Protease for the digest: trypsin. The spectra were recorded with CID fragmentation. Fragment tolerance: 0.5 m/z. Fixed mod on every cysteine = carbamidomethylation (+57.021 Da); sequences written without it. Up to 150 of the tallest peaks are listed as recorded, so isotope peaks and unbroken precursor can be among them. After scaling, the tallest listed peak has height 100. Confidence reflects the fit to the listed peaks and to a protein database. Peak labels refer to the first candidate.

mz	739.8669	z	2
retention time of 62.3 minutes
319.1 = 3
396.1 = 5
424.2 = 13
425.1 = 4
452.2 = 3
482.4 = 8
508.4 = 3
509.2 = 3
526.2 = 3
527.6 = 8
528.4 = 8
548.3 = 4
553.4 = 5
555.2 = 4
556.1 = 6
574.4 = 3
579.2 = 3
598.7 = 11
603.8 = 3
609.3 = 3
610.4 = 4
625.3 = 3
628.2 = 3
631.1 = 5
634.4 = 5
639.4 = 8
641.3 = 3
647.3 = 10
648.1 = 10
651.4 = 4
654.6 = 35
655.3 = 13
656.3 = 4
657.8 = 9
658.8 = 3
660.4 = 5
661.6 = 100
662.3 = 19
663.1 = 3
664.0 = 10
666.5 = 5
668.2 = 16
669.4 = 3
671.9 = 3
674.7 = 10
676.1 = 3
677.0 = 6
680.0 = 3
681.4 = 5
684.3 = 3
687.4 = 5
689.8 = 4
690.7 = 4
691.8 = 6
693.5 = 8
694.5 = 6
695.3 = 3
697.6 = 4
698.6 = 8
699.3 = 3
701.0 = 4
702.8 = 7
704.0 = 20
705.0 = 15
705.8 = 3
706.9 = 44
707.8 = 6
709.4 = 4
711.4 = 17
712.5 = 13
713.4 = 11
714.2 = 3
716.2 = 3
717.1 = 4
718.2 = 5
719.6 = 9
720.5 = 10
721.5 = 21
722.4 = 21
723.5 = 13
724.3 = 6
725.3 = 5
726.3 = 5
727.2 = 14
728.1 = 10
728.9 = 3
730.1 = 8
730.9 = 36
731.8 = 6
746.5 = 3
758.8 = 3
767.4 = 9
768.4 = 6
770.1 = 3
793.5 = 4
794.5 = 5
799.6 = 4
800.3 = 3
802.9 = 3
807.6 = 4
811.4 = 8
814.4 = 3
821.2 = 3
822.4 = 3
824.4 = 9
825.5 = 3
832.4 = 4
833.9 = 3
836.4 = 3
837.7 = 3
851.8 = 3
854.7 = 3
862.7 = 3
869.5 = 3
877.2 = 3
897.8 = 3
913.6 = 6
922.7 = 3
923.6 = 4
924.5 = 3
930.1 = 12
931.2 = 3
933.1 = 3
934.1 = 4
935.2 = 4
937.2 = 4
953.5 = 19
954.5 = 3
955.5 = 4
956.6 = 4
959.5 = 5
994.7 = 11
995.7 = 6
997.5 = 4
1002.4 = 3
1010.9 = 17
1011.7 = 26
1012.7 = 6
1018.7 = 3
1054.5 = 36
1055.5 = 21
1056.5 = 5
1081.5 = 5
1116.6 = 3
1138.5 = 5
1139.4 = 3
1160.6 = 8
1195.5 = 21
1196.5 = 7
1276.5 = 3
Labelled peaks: 319.1 y3, 482.4 y4, 509.2 b6-NH3, 526.2 b6, 553.4 y5, 654.6 y12(2+), 668.2 y6, 669.4 y6 iso1, 695.3 b7-NH3, 711.4 y13(2+), 730.9 precursor-H2O(2+), 767.4 y7, 793.5 b8-H2O, 811.4 b8, 953.5 y8, 954.5 y8 iso1, 997.5 b10, 1081.5 y9, 1138.5 y10, 1139.4 y10 iso1, 1160.6 b11, 1195.5 y11, 1196.5 y11 iso1
Top candidate: GLIGGQWVDAYDGK
Posterior probability: 0.99
Also possible: none in contention
PTMs: none
Formula: C67H99N17O21
Theoretical neutral mass: 1477.7201 Da
Mass error: -0.6 ppm
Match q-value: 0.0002